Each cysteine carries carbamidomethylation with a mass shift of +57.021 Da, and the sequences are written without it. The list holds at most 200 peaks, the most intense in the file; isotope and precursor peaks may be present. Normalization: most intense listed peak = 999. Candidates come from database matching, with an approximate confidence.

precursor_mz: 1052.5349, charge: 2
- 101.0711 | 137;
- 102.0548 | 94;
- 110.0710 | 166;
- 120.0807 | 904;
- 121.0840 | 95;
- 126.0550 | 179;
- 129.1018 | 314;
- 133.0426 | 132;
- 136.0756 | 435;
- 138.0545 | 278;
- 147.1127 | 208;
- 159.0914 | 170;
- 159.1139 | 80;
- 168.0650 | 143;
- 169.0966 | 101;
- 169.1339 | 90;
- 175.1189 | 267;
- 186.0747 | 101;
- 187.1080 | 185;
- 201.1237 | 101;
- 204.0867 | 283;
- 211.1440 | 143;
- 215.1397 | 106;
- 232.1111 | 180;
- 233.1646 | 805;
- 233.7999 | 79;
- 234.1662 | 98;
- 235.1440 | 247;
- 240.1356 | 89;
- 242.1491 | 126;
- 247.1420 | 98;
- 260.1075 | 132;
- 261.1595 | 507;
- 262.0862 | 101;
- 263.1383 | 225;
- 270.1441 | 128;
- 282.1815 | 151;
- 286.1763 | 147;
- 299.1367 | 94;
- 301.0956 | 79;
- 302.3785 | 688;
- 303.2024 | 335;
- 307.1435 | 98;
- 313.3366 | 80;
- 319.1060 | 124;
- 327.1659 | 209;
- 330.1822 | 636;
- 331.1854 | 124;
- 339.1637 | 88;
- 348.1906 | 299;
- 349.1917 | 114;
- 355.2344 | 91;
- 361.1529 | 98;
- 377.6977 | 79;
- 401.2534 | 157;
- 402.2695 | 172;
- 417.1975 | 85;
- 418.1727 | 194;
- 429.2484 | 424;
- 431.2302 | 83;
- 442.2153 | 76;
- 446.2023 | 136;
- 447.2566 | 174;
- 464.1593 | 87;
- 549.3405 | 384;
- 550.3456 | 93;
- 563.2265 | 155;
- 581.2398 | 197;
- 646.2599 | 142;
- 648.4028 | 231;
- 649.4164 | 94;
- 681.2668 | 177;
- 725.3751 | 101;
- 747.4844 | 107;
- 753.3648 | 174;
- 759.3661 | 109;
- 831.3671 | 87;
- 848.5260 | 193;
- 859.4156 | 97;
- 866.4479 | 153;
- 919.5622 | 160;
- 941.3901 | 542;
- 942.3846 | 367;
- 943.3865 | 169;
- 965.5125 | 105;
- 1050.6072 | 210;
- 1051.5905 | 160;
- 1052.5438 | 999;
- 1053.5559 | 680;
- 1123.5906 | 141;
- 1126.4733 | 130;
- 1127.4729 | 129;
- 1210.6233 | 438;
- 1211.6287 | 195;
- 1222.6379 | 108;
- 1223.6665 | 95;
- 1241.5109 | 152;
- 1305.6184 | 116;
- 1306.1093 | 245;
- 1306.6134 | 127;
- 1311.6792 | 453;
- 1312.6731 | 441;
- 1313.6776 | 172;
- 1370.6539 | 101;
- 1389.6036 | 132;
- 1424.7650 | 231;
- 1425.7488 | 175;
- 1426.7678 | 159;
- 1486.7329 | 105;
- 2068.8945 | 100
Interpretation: VYGTCVLTCMATVVFVGVK
Probability: 0.99
PTMs: only the fixed ones
Molecular formula: C94H154N22O26S3
Calculated mass: 2103.0567 Da
Mass error: -0.7 ppm
Matched intensity: 40%
Cleavages seen: 14 of 18
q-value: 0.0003
Order taken from the database: V1-Y2, G3-C5, G17-V18
Identified fragments: 147.11 y1, 303.20 y3, 402.27 y4, 549.34 y5, 648.40 y6, 747.48 y7, 848.53 y8, 919.56 y9, 1050.61 y10, 1210.62 y11, 1311.68 y12, 1424.77 y13, 263.14 b2, 581.24 b5, 129.10 y1-18, 286.18 y3-17, 563.23 b5-18, 235.14 a2, 1052.54 prec^2, 301.10 int(GTC-18), 319.11 int(GTC), 361.15 int(TCV), 418.17 int(GTCV), 447.26 int(TVVF), 464.16 int(TCMA), 120.08 immonium F, 133.04 immonium C(cam), 136.08 immonium Y, 121.08 immonium F isotope, 550.35 y5 isotope, 649.42 y6 isotope, 1211.63 y11 isotope, 1312.67 y12 isotope, 1313.68 y12 2nd isotope, 1425.75 y13 isotope, 1426.77 y13 2nd isotope

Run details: The study's record names Mus musculus and Rattus norvegicus. Experimental condition: material: brain membrane fraction; treatment: none (input membranes); method: Q Exactive HF-X, HCD top25. The protease here was trypsin. These are HCD spectra.